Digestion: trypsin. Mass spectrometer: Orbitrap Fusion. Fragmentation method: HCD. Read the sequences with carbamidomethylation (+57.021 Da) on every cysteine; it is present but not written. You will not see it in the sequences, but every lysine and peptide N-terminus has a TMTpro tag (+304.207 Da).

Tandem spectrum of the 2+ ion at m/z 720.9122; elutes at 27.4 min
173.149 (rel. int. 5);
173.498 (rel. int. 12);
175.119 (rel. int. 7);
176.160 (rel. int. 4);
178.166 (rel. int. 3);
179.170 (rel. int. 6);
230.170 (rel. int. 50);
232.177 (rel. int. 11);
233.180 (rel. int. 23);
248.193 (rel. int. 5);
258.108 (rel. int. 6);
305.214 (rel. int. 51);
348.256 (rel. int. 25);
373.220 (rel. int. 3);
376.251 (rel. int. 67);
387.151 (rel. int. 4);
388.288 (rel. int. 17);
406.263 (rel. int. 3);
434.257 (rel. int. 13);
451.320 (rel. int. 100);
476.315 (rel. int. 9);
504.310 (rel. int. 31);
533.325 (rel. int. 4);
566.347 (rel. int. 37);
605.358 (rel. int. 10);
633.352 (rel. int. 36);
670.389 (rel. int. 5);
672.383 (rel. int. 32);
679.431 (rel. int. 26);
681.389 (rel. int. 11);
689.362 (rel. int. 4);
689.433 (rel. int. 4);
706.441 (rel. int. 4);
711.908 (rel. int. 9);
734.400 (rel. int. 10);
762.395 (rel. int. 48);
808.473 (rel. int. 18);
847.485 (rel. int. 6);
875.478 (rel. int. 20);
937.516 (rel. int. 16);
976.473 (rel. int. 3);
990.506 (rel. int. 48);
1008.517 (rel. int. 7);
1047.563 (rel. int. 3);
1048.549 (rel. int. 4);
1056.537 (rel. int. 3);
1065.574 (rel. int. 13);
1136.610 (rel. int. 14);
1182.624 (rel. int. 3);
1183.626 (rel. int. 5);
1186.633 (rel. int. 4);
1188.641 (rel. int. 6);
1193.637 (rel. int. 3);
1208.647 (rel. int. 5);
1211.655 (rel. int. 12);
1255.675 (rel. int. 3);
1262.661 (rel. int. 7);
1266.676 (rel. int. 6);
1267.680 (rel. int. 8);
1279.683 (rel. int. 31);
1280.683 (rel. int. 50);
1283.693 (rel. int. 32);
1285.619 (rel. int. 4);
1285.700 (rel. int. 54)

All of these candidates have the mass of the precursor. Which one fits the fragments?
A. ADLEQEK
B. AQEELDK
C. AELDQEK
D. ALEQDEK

Option B: AQEELDK.

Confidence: 0.99
Ions assigned: internal QE 258.108; cleaved tag 305.214; a1 348.256; b1 376.251; internal QEE 387.151; y1 451.320; a2 476.315; b2 504.310; y2 566.347; a3 605.358; b3 633.352; y3 679.431; parent-H2O 2+ 711.908; a4 734.400; b4 762.395; y4 808.473; a5 847.485; b5 875.478; y5 937.516; b6 990.506; y6-H2O 1047.563; y6-NH3 1048.549; y6 1065.574